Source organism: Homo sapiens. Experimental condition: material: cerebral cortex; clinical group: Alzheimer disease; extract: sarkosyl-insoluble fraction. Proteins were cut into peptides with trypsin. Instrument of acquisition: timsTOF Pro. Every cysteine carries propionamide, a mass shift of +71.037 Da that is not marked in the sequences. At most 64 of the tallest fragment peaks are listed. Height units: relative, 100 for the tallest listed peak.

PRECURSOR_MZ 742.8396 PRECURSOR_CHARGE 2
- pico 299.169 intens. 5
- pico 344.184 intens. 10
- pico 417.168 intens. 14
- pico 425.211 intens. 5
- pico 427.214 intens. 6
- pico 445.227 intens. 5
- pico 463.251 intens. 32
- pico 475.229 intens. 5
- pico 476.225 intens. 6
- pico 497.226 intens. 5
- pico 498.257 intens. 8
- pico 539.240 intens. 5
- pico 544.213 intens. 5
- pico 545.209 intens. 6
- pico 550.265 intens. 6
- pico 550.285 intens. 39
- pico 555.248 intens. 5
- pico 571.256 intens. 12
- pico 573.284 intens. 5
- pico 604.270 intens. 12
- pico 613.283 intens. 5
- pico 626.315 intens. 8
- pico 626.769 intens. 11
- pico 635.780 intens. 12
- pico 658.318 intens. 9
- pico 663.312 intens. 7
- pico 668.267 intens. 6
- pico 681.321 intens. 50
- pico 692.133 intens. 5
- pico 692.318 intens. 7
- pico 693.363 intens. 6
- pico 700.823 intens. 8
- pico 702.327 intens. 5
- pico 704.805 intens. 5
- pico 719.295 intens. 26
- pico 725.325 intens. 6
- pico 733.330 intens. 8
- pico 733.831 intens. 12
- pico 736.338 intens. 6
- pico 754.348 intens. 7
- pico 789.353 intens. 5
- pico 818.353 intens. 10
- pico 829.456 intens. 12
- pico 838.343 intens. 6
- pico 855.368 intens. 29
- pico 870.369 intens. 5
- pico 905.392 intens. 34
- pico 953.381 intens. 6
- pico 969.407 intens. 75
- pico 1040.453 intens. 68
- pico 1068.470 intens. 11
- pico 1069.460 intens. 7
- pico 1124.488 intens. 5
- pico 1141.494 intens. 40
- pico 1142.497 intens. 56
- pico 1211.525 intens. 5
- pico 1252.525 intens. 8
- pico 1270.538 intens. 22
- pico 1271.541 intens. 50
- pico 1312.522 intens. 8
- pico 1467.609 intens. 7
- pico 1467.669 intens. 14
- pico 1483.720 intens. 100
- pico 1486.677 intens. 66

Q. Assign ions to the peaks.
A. 463.251 [y4], 550.285 [y5 +S], 681.321 [y6 +M], 855.368 [y7 +C], 969.407 [y8 +N], 1040.453 [y9 +A], 1141.494 [y10 +T], 571.256 [y10^2], 1270.538 [y11 +E], 635.780 [y11^2], 692.318 [y12^2 +L], 344.184 [b3 +TLE], 445.227 [b4 +T], 663.312 [y6-18], 838.343 [y7-17], 1124.488 [y10-17], 1252.525 [y11-18], 626.769 [y11-18^2], 427.214 [b4-18], 498.257 [b5-18], 613.283 [b6-17], 733.831 [prec-18^2], 1142.497 [y10 13C]

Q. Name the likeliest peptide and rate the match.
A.
#1 TLETANCMSSQTK (99%)